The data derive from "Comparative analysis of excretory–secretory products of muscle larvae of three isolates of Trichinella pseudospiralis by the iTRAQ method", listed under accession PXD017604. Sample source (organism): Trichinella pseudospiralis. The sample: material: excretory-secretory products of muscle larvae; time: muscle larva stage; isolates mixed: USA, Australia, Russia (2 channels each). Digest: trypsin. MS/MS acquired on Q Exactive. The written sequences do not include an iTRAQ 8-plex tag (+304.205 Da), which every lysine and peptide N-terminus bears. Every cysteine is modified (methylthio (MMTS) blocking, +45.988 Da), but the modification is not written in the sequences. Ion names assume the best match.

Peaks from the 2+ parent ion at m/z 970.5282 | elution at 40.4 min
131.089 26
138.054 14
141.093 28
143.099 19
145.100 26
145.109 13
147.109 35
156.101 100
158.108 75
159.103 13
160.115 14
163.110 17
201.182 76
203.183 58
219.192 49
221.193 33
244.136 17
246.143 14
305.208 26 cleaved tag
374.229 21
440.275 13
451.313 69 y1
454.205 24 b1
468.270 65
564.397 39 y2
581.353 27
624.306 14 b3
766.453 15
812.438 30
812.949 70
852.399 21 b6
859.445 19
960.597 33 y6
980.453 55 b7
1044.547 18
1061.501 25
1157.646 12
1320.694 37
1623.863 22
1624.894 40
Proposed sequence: CLGGGNQPPTTIK
Posterior probability: 99%
Chemical formula: C69[13C]14H142N22[15N]2O24S2
Explained intensity: 21%
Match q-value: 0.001
Precursor neutral mass: 1939.042 Da
Stretches of unproven order: L2-G3, G4-N6, P8-T11